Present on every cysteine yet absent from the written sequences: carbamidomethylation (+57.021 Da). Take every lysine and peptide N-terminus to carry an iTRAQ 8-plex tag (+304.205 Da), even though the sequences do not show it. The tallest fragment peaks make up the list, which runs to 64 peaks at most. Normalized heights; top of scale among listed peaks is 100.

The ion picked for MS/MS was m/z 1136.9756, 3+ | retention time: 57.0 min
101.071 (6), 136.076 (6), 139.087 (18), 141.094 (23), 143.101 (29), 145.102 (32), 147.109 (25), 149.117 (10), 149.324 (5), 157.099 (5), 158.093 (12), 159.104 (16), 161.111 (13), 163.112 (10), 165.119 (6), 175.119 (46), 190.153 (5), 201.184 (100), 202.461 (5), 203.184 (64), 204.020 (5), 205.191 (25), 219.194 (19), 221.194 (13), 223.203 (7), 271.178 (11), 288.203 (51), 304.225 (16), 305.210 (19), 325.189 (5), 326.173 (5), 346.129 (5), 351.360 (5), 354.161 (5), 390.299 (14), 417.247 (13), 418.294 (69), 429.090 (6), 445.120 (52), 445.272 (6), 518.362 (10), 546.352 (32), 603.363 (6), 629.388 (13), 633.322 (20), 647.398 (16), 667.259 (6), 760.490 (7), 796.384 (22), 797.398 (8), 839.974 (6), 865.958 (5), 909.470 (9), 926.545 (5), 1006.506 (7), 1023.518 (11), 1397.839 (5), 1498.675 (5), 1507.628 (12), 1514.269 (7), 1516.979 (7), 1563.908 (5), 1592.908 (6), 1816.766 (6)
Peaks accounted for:
175.119	y1 +R
288.203	y2 +L
417.247	y3 +E
633.322	y5 +SE
796.384	y6 +Y
909.470	y7 +I
1023.518	y8 +N
865.958	y11++ +FQK
418.294	b1 +L
546.352	b2 +Q
647.398	b3 +T
760.490	b4 +L
839.974	b9++
158.093	y1-NH3
271.178	y2-NH3
1006.506	y8-NH3
629.388	b3-H2O
390.299	a1
518.362	a2
346.129	SEE internal
101.071	imm. Q
136.076	imm. Y
305.210	tag ion
797.398	y6 isotope
Shortlist:
* LQTLKEELDFQKNIYSEELR (0.99)
Modifications: only the fixed ones
Formula: C132[13C]21H250N37[15N]3O46
Calculated monoisotopic mass: 3407.9068 Da
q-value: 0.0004
Neutral mass: 3407.905 Da
Residues whose order the peaks leave open: K5-D9, F10-K12, S16-E17

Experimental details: Origin (species): Rattus rattus. Experimental condition: material: INS-1E insulinoma cells; strain: INS-1E. Proteins were subjected to digestion with trypsin. Instrument used: LTQ Orbitrap Velos. Fragmentation used: HCD.